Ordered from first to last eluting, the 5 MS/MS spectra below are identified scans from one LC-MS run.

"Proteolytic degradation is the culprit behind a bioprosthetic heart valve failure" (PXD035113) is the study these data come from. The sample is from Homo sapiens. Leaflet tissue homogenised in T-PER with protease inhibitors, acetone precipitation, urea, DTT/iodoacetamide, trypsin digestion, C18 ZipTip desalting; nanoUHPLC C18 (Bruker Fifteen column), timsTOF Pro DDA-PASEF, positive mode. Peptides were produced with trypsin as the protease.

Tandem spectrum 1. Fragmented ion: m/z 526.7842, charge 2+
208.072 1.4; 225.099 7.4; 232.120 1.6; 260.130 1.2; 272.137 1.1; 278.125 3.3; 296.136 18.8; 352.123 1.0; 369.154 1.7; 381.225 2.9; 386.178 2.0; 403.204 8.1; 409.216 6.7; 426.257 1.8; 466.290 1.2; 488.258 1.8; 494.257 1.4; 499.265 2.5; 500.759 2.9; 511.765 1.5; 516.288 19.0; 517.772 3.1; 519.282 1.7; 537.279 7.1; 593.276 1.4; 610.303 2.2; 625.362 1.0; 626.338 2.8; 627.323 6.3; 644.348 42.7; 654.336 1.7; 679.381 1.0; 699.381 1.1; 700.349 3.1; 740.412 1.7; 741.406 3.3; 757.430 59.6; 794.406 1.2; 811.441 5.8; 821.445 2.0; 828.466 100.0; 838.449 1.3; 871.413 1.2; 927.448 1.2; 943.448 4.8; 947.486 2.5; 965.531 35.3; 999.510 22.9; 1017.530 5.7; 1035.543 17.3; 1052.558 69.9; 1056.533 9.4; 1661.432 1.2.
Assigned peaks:
403.204 → y3
516.288 → y4
644.348 → y5
757.430 → y6
828.466 → y7
965.531 → y8
225.099 → b2
296.136 → b3
409.216 → b4
537.279 → b5
272.137 → y2-NH3
386.178 → y3-NH3
499.265 → y4-NH3
627.323 → y5-NH3
740.412 → y6-NH3
811.441 → y7-NH3
278.125 → b3-H2O
381.225 → a4
517.772 → precursor-H2O++
1052.558 → precursor
Putative peptide: SHALQLNNR
Chance of being right: 99%
Modifications: none | Theoretical neutral mass: 1051.5523 Da

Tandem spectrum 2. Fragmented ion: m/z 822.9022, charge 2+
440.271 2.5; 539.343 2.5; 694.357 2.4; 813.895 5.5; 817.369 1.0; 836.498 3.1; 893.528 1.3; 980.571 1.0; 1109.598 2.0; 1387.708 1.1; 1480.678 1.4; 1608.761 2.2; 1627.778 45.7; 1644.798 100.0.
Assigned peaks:
440.271 → y3
539.343 → y4
836.498 → y7
893.528 → y8
980.571 → y9
1109.598 → y10
1387.708 → y12
694.357 → y12++
1480.678 → b13-H2O
813.895 → precursor-H2O++
1644.798 → precursor
Putative peptide: QEYDESGPSIVHRK
Chance of being right: 90%
Modifications: none | Theoretical neutral mass: 1643.7903 Da

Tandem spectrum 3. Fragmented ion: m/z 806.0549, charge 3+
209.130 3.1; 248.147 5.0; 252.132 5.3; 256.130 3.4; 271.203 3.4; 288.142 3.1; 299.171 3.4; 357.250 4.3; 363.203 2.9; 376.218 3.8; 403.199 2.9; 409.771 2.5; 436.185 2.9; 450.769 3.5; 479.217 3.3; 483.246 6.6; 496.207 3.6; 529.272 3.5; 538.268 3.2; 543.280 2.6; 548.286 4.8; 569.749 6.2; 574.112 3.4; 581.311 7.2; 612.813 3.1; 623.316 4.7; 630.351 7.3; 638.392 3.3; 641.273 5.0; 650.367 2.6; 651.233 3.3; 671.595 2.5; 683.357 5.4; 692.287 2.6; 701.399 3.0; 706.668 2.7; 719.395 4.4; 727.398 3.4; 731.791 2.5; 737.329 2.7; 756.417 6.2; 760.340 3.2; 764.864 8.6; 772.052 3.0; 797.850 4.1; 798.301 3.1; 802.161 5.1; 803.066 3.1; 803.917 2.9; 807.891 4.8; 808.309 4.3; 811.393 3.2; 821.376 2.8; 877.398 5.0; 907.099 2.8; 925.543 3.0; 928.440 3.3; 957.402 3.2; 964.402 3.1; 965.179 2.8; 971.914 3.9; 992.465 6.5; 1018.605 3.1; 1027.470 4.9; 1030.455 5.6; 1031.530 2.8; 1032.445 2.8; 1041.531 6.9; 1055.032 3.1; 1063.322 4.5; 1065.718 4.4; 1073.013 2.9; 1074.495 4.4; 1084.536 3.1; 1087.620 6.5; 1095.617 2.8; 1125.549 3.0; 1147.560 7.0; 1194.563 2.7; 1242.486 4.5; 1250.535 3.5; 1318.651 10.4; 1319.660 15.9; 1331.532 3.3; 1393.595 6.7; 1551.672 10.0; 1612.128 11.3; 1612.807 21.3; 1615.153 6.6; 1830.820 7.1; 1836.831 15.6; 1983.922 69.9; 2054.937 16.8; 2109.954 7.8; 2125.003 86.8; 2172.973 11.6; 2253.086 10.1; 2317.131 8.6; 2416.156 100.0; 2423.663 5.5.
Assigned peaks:
357.250 → y3
701.399 → y6
450.769 → y8++
1027.470 → y18++
2125.003 → y19
2253.086 → y20
363.203 → b3
581.311 → b5
811.393 → b7
1030.455 → b18++
2172.973 → b19
1242.486 → b10-NH3
692.287 → b12-H2O++
2416.156 → precursor
Putative peptide: YKAAFTEC[Carbamidomethyl]C[Carbamidomethyl]QAADKAAC[Carbamidomethyl]LLPK
Chance of being right: 90%
Modifications: carbamidomethylation on C8, carbamidomethylation on C9 and carbamidomethylation on C17 | Theoretical neutral mass: 2415.1385 Da | Protein match: Albumin (ALB, P02768) | Location: 185-205 | Taxon: Homo sapiens

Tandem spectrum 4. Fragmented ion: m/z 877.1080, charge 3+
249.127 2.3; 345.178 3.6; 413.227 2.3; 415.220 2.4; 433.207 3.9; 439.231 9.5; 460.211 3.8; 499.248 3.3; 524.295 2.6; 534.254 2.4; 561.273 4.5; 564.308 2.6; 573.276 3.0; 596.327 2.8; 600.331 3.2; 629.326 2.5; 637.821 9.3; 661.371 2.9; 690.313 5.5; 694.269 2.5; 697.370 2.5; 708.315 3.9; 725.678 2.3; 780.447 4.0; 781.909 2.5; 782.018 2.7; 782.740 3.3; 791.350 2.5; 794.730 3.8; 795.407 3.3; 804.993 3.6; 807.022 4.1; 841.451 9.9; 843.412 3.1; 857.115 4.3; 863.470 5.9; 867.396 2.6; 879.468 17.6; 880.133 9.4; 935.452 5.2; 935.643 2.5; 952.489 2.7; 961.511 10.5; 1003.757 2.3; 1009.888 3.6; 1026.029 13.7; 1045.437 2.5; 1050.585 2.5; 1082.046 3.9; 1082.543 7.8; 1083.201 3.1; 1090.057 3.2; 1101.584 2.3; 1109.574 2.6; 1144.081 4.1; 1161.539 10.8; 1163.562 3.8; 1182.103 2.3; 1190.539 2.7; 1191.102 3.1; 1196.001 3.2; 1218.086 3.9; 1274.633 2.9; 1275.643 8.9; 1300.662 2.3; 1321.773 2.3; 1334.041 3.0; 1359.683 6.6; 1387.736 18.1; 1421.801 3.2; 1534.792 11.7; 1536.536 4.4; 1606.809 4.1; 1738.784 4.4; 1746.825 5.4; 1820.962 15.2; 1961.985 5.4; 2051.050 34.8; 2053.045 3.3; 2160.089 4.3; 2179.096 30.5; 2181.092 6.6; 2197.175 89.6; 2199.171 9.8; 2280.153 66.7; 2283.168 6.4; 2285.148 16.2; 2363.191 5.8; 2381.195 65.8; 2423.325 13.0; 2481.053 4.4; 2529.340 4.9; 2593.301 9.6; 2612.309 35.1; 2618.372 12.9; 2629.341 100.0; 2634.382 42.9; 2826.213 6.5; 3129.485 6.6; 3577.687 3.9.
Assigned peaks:
863.470 → y7
596.327 → y10++
1606.809 → y14
1820.962 → y16
961.511 → y17++
2051.050 → y18
1026.029 → y18++
2179.096 → y19
1090.057 → y19++
2280.153 → y20
2381.195 → y21
1191.102 → y21++
249.127 → b2
708.315 → b6
795.407 → y14-NH3++
952.489 → y17-H2O++
2363.191 → y21-H2O
1182.103 → y21-H2O++
433.207 → b4-H2O
561.273 → b5-H2O
690.313 → b6-H2O
791.350 → b7-H2O
Putative peptide: TFTTQETITNAETAKEWFLQAAK
Chance of being right: 90%
Modifications: none | Theoretical neutral mass: 2628.3071 Da | Protein match: Glucose-6-phosphate isomerase (GPI, P06744) | Location: 212-234 | Taxon: Homo sapiens

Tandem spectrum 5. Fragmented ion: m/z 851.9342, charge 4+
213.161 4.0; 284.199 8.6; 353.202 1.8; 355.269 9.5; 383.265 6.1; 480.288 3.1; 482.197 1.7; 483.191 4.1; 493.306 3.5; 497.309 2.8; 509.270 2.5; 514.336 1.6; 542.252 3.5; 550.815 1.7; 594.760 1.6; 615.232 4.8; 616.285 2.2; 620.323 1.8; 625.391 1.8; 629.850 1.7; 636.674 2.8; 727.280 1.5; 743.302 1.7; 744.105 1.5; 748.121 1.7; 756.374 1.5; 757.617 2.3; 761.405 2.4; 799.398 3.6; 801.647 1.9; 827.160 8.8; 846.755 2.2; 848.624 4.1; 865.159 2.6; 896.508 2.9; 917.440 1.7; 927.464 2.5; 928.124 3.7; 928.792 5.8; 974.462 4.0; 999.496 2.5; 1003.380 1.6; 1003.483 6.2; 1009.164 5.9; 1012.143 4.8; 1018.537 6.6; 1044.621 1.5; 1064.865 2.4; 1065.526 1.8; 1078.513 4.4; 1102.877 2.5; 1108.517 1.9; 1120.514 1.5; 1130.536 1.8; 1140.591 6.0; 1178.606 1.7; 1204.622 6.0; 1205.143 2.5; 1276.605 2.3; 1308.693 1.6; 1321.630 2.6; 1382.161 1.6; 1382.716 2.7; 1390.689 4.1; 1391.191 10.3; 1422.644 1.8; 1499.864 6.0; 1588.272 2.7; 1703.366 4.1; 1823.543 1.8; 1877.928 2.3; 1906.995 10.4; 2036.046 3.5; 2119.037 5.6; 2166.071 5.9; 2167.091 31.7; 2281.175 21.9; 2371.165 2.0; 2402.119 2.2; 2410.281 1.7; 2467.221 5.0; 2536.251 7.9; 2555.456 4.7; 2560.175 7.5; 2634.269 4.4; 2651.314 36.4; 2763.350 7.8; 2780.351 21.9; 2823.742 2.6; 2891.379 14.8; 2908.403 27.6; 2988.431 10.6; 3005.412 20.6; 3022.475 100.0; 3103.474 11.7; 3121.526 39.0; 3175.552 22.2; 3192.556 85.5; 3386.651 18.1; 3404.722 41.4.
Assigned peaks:
493.306 → y7++
550.815 → y8++
629.850 → y10++
1499.864 → y12
896.508 → y14++
1906.995 → y15
2036.046 → y16
1018.537 → y16++
2167.091 → y17
1140.591 → y18++
1204.622 → y19++
2651.314 → y21
2780.351 → y22
1390.689 → y22++
927.464 → y22+++
2908.403 → y23
3022.475 → y24
3121.526 → y25
3192.556 → y26
1064.865 → y26+++
213.161 → b2
284.199 → b3
383.265 → b4
497.309 → b5
2634.269 → y21-NH3
2763.350 → y22-NH3
1382.161 → y22-NH3++
2891.379 → y23-NH3
3005.412 → y24-NH3
3103.474 → y25-H2O
3175.552 → y26-NH3
1588.272 → y26-NH3++
480.288 → b5-NH3
1108.517 → b10-NH3
1065.526 → b18-NH3++
2402.119 → b21-H2O
355.269 → a4
3404.722 → precursor
1391.191 → y22++ M+1
Putative peptide: VLAVNQENEQLMEDYEKLASDLLEWIRR
Chance of being right: 99%
Modifications: none | Theoretical neutral mass: 3403.7082 Da | Protein match: Alpha-actinin-1 (ACTN1, P12814) | Location: 265-292 | Taxon: Homo sapiens